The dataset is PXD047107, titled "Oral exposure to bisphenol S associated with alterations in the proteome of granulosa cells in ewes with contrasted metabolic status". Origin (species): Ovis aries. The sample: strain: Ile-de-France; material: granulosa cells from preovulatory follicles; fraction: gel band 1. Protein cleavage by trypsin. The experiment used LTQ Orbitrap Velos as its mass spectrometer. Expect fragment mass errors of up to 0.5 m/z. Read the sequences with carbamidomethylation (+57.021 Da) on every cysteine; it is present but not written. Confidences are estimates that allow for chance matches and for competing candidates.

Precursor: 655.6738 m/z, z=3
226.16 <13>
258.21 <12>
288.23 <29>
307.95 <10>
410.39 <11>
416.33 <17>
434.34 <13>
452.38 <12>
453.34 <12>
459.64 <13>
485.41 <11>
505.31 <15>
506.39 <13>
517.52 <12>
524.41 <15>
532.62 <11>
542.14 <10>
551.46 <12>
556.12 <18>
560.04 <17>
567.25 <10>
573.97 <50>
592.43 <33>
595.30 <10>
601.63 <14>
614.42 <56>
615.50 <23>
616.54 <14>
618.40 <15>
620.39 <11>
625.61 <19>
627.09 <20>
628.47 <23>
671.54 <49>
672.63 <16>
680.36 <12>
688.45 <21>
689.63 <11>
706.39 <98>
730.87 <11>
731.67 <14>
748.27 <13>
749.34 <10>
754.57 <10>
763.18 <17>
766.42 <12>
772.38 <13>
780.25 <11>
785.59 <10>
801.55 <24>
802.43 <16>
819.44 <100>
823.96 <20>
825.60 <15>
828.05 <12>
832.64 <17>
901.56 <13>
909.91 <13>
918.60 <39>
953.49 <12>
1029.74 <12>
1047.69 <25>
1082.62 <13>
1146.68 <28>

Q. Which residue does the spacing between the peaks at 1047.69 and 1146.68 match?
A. Difference 98.99, in line with valine (V) (residue mass 99.07).

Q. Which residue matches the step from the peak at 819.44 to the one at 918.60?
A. The two peaks differ by 99.16; this matches valine (V), residue mass 99.07.

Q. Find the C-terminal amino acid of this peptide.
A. Lysine, symbol K.

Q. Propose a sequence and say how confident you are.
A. FAHYVITSQVINSADTAK (prob. 99%)

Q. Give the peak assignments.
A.
ion	m/z
y4+	434.34
y5+	505.31
y6+	592.43
y7+	706.39
y8+	819.44
y8++	410.39
y9+	918.60
b5+	618.40
b7+	832.64
b9+	1047.69
b10+	1146.68
b10++	573.97
b14++	766.42
b15++	823.96
y4-H2O+	416.33
y7-H2O+	688.45
y8-H2O+	801.55
y17++ or b17++	909.91
y7-H2O+ iso1	689.63

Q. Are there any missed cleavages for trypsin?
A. None.

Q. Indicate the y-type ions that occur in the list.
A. y4, y5, y6, y7, y8 and y9.